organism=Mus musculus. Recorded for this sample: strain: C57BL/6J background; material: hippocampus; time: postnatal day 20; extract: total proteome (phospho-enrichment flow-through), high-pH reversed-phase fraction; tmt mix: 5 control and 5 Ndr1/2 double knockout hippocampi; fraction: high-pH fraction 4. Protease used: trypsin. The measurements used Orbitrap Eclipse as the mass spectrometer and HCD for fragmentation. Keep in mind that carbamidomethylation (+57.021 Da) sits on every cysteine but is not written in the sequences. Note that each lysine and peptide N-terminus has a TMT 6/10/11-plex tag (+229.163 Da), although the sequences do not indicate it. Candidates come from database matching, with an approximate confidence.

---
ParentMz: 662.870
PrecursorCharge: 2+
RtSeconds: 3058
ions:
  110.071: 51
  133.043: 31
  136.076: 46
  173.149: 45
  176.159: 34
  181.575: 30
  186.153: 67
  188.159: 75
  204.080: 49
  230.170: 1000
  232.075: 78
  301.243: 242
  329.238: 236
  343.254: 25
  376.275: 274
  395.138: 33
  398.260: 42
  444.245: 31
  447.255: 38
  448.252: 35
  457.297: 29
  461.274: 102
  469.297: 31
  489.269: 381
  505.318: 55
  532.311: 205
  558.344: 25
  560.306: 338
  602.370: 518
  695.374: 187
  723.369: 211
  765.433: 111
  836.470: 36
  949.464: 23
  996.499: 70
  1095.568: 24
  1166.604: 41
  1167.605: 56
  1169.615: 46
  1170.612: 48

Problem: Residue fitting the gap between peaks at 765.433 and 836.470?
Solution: Measured gap 71.037 versus residue mass 71.037: a match to alanine (A).

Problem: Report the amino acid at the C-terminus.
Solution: K = lysine.

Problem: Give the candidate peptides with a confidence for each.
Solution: VCAYPEK (prob. 99%)

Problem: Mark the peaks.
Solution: Imm-C(cam) (133.043) | Imm-Y (136.076) | CA-CO internal (204.080) | whole tag (230.170) | CA internal (232.075) | a1 (301.243) | b1 (329.238) | y1 (376.275) | CAY internal (395.138) | a2 (461.274) | b2 (489.269) | y2 (505.318) | a3 (532.311) | b3 (560.306) | y3 (602.370) | a4 (695.374) | b4 (723.369) | y4 (765.433) | y5 (836.470) | b6 (949.464) | y6 (996.499)

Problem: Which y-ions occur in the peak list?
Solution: y1, y2, y3, y4, y5 and y6.

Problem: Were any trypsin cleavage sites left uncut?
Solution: No, none.

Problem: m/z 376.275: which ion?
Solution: The ion y1 accounts for m/z 376.275: the last residue (K), charge 1+.